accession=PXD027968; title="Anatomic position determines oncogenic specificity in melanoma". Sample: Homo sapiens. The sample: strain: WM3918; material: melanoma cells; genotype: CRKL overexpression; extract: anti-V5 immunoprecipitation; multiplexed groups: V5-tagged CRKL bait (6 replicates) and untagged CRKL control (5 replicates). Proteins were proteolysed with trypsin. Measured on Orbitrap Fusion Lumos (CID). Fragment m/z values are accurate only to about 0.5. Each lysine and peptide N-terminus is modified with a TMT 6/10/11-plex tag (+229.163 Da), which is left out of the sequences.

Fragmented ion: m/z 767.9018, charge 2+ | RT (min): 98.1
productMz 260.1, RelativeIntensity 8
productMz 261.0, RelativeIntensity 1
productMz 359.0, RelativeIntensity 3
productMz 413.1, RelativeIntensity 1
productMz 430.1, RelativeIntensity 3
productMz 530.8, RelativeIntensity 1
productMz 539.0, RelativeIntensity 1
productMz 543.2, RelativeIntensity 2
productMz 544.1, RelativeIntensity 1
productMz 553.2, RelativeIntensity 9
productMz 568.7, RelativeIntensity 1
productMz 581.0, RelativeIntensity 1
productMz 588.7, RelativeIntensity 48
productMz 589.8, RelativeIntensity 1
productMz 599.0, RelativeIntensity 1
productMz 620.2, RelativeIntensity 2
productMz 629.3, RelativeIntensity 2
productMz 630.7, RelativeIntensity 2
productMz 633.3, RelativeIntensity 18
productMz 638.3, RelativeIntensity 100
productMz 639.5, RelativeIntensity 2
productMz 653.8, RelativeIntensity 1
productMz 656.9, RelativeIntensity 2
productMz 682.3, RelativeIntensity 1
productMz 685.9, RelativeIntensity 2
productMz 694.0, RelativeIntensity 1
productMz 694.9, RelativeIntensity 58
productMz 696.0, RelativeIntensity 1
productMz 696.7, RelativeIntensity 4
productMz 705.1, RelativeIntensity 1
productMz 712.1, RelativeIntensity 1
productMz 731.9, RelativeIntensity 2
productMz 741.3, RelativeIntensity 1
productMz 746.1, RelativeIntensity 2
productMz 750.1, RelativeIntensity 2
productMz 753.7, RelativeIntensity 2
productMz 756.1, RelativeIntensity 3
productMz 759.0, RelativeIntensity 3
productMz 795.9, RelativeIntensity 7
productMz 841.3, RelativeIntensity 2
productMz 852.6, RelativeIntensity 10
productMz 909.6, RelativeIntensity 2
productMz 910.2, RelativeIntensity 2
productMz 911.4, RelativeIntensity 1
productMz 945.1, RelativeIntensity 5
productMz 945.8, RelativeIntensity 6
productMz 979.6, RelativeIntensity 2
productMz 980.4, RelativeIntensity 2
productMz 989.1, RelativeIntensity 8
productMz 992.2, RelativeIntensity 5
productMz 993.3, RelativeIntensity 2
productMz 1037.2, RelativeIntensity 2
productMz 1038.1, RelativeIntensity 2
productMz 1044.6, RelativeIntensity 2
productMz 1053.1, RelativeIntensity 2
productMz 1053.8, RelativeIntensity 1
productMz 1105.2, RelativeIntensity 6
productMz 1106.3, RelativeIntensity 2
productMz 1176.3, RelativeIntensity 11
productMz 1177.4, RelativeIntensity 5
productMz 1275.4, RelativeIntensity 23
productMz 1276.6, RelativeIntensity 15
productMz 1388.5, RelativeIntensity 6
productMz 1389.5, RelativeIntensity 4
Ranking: {"EFNEDGALAVLQ": 0.80}
Observed mass: 1533.789 Da
Marked peaks: 1275.4: b10; 1276.6: b10 13C; 1176.3: b9 or y11; 260.1: y2; 1388.5: b11; 1105.2: b8; 992.2: b7; 1389.5: b11 13C; 430.1: y4; 543.2: y5; 1106.3: b8 13C; 620.2: b3; 993.3: b7 13C; 544.1: y5 13C